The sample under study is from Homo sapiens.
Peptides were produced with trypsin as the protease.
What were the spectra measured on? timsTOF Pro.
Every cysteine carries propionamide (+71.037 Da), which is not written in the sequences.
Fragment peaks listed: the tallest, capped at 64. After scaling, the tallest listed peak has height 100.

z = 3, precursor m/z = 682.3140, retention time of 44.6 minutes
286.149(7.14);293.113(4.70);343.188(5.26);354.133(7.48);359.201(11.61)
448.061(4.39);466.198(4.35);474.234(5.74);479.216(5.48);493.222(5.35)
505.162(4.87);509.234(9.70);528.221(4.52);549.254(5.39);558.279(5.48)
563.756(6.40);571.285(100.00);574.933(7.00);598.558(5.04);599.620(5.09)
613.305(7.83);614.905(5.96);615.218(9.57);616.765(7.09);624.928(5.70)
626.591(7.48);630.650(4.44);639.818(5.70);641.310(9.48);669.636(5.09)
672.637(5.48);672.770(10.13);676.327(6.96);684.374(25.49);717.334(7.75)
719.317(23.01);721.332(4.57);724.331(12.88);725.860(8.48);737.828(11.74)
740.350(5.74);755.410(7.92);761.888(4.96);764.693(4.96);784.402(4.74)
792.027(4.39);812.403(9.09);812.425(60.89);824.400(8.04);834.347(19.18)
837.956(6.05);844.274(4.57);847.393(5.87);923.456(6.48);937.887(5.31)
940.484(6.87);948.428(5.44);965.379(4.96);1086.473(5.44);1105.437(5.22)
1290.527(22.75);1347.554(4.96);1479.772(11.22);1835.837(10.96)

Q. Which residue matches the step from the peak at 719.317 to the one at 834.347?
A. A difference of 115.030 is observed; it matches aspartate (D), residue mass 115.027.

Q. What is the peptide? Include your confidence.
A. KFDGPCDPCQGALPDPSR (confidence 0.99)

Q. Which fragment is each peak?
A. y5 2+ 286.149 | y3 359.201 | b8 2+ 466.198 | y4 474.234 | int. PCQGA 528.221 | y10-NH3 2+ 549.254 | y5 571.285 | int. PCQGAL 641.310 | b12-NH3 2+ 672.770 | y6 684.374 | b6 719.317 | b13 2+ 737.828 | y7 755.410 | y8 812.425 | b7 834.347 | y9-NH3 923.456 | y9 940.484 | b9 1105.437 | b11 1290.527

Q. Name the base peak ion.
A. m/z 571.285 represents y5, namely the last 5 residues (PDPSR), charge 1+.

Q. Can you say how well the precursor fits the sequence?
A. The theoretical value, m/z 682.3120, yields a relative error of +2.9 ppm.

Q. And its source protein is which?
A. Agrin (AGRN, O00468), residues 312 to 329.

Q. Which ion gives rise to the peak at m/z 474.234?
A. That peak, m/z 474.234, is y4: the last 4 residues (DPSR), charge 1+.